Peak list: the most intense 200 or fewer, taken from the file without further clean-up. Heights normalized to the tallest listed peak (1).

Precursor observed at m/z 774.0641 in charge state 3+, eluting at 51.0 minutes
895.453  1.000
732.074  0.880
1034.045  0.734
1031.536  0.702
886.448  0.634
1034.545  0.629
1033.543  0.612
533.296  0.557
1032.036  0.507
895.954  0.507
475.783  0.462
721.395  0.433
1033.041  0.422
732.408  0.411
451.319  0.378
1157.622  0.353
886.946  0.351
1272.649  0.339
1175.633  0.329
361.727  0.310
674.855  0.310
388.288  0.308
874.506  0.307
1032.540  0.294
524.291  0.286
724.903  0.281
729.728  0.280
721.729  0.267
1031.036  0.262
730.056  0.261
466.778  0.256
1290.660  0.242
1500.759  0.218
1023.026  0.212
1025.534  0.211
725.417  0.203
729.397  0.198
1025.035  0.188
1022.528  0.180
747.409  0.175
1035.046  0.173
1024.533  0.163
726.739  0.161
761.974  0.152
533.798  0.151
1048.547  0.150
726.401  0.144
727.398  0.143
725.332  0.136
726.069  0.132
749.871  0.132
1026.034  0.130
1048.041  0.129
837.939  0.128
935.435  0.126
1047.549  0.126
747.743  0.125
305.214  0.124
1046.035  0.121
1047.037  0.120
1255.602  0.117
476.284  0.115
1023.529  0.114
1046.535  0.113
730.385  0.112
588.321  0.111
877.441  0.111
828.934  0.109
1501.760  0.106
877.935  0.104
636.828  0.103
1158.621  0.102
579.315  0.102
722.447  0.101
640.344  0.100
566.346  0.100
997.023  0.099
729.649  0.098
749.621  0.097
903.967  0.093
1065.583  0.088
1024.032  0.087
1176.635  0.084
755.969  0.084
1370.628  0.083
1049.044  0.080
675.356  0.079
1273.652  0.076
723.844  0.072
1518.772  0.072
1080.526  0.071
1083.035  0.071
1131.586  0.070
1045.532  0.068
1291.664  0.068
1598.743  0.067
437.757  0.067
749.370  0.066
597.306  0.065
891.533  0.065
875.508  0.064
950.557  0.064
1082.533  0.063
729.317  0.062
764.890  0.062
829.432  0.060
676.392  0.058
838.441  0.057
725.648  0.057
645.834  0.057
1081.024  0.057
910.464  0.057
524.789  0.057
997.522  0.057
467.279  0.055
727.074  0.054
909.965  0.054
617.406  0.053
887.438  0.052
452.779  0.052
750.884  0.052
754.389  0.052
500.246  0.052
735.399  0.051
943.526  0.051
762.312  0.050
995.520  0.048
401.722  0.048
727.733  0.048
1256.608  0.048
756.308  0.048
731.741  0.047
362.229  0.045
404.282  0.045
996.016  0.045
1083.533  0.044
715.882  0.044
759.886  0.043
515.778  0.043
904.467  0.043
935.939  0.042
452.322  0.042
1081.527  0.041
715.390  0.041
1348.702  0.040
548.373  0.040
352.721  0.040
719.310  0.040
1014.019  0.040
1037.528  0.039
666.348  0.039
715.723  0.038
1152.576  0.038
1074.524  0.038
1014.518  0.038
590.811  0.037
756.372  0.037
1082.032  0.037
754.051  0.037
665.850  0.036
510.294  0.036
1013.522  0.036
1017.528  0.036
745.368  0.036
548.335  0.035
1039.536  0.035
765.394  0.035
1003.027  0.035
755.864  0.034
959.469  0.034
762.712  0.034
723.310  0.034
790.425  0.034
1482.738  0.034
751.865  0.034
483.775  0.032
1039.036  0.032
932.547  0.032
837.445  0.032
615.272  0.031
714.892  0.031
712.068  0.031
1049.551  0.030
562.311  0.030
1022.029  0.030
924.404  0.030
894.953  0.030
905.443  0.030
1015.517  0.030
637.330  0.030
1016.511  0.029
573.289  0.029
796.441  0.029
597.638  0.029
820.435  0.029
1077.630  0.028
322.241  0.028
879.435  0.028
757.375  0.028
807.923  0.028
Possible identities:
1. (tmtpro)-VGRQES(ph)VDDLDRDK(tmtpro) | 99%
Molecular formula: C81[13C]14H161N24[15N]4O36P
Theoretical neutral mass: 2319.1717 Da
Precursor error: -0.5 ppm
Matched intensity: 30%
Bonds covered: 10 of 13
Protein match: Microtubule-associated serine/threonine-protein kinase 4 (Mast4, Q811L6)
Organism: Mus musculus
Measured neutral mass: 2319.170 Da
Peaks accounted for: 886.448 b13-H3PO4++, 533.296 y6++, 475.783 y5++, 451.319 y1+, 1157.622 b8-H3PO4+, 886.946 b13-H3PO4++ isotope, 1272.649 b9-H3PO4+, 361.727 y3++, 674.855 y9-H3PO4++, 874.506 b5+, 524.291 y6-H2O++, 466.778 y5-H2O++, 1500.759 b11-H3PO4+, 533.798 y6++ isotope, 935.435 b13++, 305.214 whole tag, 1255.602 b8+, 476.284 y5++ isotope, 828.934 b12-H3PO4++, 1501.760 b11-H3PO4+ isotope, 636.828 b9-H3PO4++, 1158.621 b8-H3PO4+ isotope, 579.315 b8-H3PO4++, 722.447 y3+, 640.344 y8++, 566.346 y2+, 1065.583 y6+, 1370.628 b9+, 675.356 y9-H3PO4++ isotope, 1273.652 b9-H3PO4+ isotope, 723.844 y9++, 1598.743 b11+, 437.757 b5++, 875.508 b5+ isotope, 950.557 y5+, 829.432 b12-H3PO4++ isotope, 910.464 y13-H3PO4++ isotope, 524.789 y6-H2O++ isotope, 467.279 y5-H2O++ isotope, 909.965 y13-H3PO4++, 617.406 b3+, 750.884 b11-H3PO4++, 500.246 internal-DLDR, 943.526 b6-H3PO4+, 1256.608 b8+ isotope, 362.229 y3++ isotope, 404.282 b1+, 935.939 b13++ isotope, 452.322 y1+ isotope, 1348.702 y9-H3PO4+, 352.721 y3-H2O++, 590.811 y7++, 548.335 y2-H2O+, 932.547 y5-H2O+, 637.330 b9-H3PO4++ isotope

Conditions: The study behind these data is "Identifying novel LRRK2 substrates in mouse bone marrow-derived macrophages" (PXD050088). The biological source of the sample is Mus musculus. Sample details: material: bone marrow-derived macrophages. Digestion was done with trypsin. Spectra from Orbitrap Eclipse, fragmentation method CID.